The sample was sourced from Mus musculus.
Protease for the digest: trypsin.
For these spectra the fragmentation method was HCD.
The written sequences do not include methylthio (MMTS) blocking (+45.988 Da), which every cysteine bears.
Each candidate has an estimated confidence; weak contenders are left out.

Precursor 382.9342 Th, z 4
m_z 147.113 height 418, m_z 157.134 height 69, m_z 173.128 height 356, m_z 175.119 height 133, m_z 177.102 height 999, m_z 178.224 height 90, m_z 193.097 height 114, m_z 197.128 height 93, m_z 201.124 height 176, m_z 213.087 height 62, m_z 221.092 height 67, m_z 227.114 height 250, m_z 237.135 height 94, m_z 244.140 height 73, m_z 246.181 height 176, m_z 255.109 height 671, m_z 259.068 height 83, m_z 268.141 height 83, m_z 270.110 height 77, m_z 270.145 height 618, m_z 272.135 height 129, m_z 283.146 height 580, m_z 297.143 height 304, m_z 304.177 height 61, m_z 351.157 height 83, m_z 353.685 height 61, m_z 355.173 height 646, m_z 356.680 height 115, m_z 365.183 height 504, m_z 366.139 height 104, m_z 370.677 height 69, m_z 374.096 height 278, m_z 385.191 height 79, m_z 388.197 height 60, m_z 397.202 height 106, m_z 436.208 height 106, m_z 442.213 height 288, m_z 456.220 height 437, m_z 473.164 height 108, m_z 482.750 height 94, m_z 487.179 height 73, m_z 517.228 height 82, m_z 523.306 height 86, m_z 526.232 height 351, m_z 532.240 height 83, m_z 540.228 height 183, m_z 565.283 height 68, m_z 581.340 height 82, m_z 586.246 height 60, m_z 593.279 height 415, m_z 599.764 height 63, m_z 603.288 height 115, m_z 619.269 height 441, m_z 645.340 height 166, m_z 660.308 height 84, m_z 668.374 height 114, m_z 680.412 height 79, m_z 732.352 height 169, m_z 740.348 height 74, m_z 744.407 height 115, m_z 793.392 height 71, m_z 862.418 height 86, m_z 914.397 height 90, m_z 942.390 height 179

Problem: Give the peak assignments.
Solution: y1 +K = 147.113, y2 +V = 246.181, y4 +CH = 532.240, y5 +S = 619.269, y6 +L = 732.352, y11³⁺ = 442.213, b6 = 660.308, a2 = 177.102, internal SCH = 374.096, internal SRPD = 456.220, internal SCHV = 473.164, internal HLSC = 487.179

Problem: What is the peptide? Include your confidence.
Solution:
- GFSRPDHLSCHVK	firm, 99%

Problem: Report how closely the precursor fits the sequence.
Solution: Calc. m/z 382.9341, error +0.1 ppm.

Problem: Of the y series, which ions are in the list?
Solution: y1, y2, y4, y5, y6 and y11.